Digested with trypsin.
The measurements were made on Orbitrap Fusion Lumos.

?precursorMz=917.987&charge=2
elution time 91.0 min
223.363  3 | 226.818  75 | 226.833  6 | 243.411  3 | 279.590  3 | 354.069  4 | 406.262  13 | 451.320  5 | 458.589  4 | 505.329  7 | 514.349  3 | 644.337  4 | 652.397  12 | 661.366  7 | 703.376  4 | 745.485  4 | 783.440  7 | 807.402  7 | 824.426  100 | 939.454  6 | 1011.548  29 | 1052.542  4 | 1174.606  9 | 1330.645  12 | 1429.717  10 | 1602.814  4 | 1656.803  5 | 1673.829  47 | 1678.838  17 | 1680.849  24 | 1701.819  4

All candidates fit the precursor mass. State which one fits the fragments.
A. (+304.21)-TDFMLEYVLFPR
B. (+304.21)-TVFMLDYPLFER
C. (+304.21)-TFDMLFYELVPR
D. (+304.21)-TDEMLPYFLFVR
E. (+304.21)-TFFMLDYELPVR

B ((+304.21)-TVFMLDYPLFER).

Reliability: 0.99
Marked peaks:
| m/z | ion |
|---|---|
| 406.262 | b1 |
| 505.329 | b2 |
| 644.337 | y5-17 |
| 652.397 | b3 |
| 661.366 | y5 |
| 783.440 | b4 |
| 807.402 | y6-17 |
| 824.426 | y6 |
| 939.454 | y7 |
| 1011.548 | b6 |
| 1052.542 | y8 |
| 1174.606 | b7 |
| 1330.645 | y10 |
| 1429.717 | y11 |